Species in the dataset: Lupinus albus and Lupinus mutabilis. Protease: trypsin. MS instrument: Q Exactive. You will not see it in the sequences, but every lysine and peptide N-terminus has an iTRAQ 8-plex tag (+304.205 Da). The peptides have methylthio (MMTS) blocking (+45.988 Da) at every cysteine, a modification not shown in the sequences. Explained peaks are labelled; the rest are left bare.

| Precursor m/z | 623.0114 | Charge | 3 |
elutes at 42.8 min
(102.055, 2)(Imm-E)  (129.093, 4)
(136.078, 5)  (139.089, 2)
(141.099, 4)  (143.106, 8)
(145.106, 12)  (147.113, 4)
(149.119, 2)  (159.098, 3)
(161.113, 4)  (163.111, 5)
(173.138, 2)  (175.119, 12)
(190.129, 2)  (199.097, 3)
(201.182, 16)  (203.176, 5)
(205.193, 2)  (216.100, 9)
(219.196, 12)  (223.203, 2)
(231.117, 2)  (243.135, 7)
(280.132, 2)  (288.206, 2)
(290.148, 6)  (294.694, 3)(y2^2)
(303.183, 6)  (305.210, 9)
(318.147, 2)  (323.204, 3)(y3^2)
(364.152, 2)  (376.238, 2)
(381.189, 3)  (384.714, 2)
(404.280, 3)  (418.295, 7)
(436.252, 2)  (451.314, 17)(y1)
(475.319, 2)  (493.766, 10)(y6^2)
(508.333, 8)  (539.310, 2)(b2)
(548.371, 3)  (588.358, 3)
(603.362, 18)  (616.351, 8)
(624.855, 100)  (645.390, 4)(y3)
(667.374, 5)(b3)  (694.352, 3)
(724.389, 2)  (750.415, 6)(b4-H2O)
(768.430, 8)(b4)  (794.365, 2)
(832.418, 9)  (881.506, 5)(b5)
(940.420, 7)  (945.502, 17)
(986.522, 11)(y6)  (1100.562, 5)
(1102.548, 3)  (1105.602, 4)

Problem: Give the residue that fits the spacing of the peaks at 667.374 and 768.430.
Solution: A gap of 101.056 fits threonine (T), residue mass 101.048.

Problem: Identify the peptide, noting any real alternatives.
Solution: FSQTLPEDGHK, probability 0.99

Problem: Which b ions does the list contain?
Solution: b2, b3, b4 and b5.